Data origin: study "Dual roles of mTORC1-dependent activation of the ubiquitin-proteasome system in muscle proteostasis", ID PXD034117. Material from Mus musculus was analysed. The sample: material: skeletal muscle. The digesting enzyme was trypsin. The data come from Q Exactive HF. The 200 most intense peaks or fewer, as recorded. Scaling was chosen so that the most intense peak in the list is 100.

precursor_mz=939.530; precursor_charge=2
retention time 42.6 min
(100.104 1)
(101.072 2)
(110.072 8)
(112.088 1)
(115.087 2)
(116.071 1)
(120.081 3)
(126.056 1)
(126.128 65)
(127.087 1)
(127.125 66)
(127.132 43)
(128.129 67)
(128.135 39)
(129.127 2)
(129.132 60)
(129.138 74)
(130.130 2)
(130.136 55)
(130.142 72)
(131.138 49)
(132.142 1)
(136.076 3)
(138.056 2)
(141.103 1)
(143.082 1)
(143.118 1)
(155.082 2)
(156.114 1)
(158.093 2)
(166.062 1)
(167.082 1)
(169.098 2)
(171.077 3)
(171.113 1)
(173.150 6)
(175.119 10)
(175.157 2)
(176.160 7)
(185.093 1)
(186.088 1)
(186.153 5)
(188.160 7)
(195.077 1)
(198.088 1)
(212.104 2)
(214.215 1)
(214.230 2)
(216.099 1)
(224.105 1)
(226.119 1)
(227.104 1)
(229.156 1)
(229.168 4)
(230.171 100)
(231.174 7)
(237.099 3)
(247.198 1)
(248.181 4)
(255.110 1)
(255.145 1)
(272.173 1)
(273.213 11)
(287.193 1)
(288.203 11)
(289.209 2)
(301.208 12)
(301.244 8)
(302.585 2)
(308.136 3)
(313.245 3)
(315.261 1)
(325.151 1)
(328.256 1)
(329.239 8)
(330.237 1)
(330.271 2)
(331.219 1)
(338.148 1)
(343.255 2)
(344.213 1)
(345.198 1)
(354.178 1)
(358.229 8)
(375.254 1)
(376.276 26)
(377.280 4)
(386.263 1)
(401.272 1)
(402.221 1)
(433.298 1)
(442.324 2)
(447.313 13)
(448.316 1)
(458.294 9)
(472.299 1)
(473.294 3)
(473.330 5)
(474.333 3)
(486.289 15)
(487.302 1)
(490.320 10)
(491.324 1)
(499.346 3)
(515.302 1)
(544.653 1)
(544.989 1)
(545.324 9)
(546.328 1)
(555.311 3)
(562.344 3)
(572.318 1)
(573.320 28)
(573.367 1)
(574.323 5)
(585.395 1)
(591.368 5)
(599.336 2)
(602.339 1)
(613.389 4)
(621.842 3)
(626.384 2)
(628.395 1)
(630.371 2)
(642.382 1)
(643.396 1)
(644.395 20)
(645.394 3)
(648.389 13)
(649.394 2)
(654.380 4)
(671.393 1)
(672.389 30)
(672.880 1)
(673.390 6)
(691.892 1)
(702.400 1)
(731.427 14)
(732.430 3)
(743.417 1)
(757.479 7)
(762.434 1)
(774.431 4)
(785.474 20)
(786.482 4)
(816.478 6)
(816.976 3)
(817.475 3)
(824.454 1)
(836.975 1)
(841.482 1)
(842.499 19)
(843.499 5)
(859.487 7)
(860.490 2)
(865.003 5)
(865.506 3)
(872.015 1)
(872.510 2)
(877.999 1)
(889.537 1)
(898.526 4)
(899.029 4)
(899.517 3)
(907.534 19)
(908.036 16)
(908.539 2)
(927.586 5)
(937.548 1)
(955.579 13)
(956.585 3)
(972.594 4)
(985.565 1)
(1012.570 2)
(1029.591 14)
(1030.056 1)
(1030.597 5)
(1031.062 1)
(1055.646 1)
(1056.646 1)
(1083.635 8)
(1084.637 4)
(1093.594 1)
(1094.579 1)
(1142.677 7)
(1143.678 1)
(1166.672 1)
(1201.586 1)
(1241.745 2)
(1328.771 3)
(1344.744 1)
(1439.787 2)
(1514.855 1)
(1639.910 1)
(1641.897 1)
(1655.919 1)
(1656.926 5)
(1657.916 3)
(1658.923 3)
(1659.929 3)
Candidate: (tmt)-AGQSVIGLQM(ox)GTNK(tmt) 99%
Theoretical neutral mass: 1877.0446 Da
Bonds covered: 13 of 13
Protein match: Calponin-3 (Cnn3, Q9DAW9)
Position in protein: 159-172
Taxon: Mus musculus
Neutral mass: 1877.045 Da
Order not fixed by the main ion series: none
Fragment ions: imm(Q) at 101.07, tag reporter at 126.13, tag reporter at 127.13, tag reporter at 127.13, tag reporter at 128.13, tag reporter at 128.14, tag reporter at 129.13, tag reporter at 129.13, tag reporter at 129.14, tag reporter at 130.13, tag reporter at 130.14, tag reporter at 130.14, tag reporter at 131.14, tag reporter 13C at 132.14, cleaved tag at 230.17, cleaved tag 13C at 231.17, a1 at 273.21, b1 at 301.21, a2 at 330.24, b2 at 358.23, y1 at 376.28, y1 13C at 377.28, a3 at 458.29, y2-NH3 at 473.29, b3 at 486.29, y2 at 490.32, y2 13C at 491.32, a4 at 545.32, a4 13C at 546.33, b4-H2O at 555.31, b4 at 573.32, b4 13C at 574.32, y3 at 591.37, a5 at 644.40, a5 13C at 645.39, y4 at 648.39, y4 13C at 649.39, b5-H2O at 654.38, b5 at 672.39, b5 13C at 673.39, y5-CH4SO at 731.43, y5-CH4SO 13C at 732.43, a6 at 757.48, b6 at 785.47, b6 13C at 786.48, b7 at 842.50, b7 13C at 843.50, y6-CH4SO at 859.49, y6-CH4SO 13C at 860.49, precursor-CH4SO^2+ at 907.53, precursor-CH4SO^2+ 13C at 908.04, precursor-CH4SO^2+ 13C2 at 908.54, a8 at 927.59, b8 at 955.58, b8 13C at 956.59, y8-CH4SO at 1029.59, y8-CH4SO 13C at 1030.60, a9 at 1055.65, a9 13C at 1056.65, b9 at 1083.64, b9 13C at 1084.64, y8 at 1093.59, y9-CH4SO at 1142.68, y9-CH4SO 13C at 1143.68, b10-CH4SO at 1166.67, y10-CH4SO at 1241.75, y11-CH4SO at 1328.77